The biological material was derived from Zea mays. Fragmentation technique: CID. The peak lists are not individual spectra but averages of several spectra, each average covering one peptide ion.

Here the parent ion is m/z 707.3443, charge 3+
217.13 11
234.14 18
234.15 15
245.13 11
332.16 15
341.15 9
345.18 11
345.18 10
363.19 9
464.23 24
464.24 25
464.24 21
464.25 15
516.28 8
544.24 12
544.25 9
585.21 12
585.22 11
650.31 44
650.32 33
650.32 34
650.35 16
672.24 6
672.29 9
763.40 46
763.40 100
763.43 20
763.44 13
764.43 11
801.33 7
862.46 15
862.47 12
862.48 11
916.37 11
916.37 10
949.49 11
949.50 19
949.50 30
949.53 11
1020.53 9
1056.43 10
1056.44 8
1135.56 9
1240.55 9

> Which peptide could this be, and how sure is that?
1. LAPFSPDQEDASVLWTESK (99%)

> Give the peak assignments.
m/z 234.14: y2 +SK
m/z 363.19: y3 +E
m/z 464.23: y4 +T
m/z 650.31: y5 +W
m/z 763.40: y6 +L
m/z 862.46: y7 +V
m/z 949.50: y8 +S
m/z 1020.53: y9 +A
m/z 1135.56: y10 +D
m/z 516.28: b5
m/z 345.18: y3-H2O
m/z 1240.55: b12-H2O
m/z 332.16: internal PFS
m/z 341.15: internal PDQ
m/z 544.24: internal PFSPD
m/z 585.21: internal PDQED
m/z 672.29: internal PFSPDQ